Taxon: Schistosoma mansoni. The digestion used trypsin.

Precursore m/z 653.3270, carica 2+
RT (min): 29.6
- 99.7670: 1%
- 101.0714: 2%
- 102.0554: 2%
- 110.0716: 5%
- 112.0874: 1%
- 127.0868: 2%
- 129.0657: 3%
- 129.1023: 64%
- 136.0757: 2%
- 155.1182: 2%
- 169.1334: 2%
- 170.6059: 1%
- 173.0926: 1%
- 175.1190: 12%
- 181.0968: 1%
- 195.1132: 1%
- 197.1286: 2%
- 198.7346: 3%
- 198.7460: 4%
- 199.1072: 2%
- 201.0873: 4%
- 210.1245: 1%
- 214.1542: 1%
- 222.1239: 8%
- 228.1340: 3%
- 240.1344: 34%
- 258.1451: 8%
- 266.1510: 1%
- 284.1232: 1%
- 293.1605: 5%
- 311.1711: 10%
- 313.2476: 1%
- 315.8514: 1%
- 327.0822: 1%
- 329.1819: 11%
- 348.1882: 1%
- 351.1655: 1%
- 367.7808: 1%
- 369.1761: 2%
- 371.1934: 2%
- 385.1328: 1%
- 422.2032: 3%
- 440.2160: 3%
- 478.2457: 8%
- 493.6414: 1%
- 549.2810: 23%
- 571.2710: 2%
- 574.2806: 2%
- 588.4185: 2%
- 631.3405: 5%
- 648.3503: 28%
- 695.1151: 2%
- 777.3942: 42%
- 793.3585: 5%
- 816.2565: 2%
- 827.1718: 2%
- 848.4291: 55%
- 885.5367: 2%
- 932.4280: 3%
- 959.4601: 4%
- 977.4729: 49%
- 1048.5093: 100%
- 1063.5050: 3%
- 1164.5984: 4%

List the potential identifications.
EKAEAEVAAMTR
Confidence: very high
Alternatives: n/a

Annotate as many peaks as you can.
102.0554 a1
112.0874 Imm-R-17
173.0926 int(AE-28)
175.1190 y1
201.0873 int(AE)
240.1344 b2-18
258.1451 b2
311.1711 b3-18
329.1819 b3
371.1934 int(AEVA)
440.2160 b4-18
478.2457 y4
549.2810 y5
648.3503 y6
777.3942 y7
848.4291 y8
959.4601 y9-18
977.4729 y9
1048.5093 y10

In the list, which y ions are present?
y1, y4, y5, y6, y7, y8, y9 and y10.

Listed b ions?
b2 and b3.

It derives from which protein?
Tropomyosin-1 (A0A5K4F9N2), residues 137 to 148 (shared; other genes: 1).

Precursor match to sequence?
The deviation from the calculated m/z of 653.3270 is 0.0 ppm.